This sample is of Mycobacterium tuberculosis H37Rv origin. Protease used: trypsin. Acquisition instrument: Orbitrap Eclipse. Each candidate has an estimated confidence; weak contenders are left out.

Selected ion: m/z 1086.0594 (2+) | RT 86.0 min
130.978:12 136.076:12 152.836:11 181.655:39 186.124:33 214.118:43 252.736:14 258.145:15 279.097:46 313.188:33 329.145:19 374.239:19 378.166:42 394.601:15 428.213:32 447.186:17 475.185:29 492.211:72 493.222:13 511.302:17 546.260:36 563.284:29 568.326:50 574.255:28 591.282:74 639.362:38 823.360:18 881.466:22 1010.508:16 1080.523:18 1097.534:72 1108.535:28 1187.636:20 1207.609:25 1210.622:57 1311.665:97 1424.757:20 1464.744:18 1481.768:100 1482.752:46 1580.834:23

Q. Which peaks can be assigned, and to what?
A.
374.239 → y3
511.302 → y4
568.326 → y5
639.362 → y6
881.466 → y8
1010.508 → y9
1097.534 → y10
1210.622 → y11
1311.665 → y12
1424.757 → y13
1481.768 → y14
1580.834 → y15
279.097 → b2
378.166 → b3
492.211 → b4
591.282 → b5
258.145 → y2-NH3
1080.523 → y10-NH3
1464.744 → y14-NH3
475.185 → b4-NH3
574.255 → b5-NH3
563.284 → a5
186.124 → int(VN-CO)
214.118 → int(VN)
313.188 → int(VNV)
329.145 → int(DVN)
428.213 → int(DVNV)
136.076 → immonium Y

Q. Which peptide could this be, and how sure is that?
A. YDVNVVGLTLSENQAGHVQK, 99%

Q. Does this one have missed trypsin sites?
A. None present.

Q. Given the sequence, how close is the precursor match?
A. The calculated m/z comes out at 1086.0582, for an error of +1.1 ppm.

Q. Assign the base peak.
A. Ion: y14. m/z: 1481.768. Corresponds to the last 14 residues (GLTLSENQAGHVQK), charge 1+.